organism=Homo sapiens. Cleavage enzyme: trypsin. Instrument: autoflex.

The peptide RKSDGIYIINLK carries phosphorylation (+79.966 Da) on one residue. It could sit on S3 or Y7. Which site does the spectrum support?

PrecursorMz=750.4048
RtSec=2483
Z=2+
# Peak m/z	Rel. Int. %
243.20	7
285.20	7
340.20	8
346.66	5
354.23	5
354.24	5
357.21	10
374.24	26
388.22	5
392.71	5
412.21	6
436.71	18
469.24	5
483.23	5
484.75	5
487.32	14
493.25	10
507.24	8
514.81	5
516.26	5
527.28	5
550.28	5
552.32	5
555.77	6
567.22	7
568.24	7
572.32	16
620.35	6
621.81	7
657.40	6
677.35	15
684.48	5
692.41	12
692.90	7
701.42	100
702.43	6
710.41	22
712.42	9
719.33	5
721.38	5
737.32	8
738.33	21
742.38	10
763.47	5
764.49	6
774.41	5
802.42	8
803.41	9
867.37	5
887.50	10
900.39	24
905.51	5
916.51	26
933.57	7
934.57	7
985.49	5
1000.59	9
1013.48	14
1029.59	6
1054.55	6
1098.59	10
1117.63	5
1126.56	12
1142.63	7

The signal assigned to b4 at 567.22, b6 at 737.32 and y8 at 933.57 is compatible with S3 and not with Y7. The site of modification is S3; the peptide is RKS[+79.9663]DGIYIINLK.

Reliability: confident
Interpreted peaks:
- 374.24: y3
- 487.32: y4
- 763.47: y6
- 933.57: y8
- 285.20: b2
- 567.22: b4
- 737.32: b6
- 900.39: b7
- 1013.48: b8
- 507.24: b8++
- 1126.56: b9
- 677.35: b11++
- 357.21: y3-NH3
- 1117.63: y10-H3PO4
- 354.23: b3-H3PO4
- 469.24: b4-H3PO4
- 719.33: b6-H2O
- 802.42: b7-H3PO4
- 1142.63: b10-H3PO4
- 701.42: parent-H3PO4++
- 934.57: y8 isotope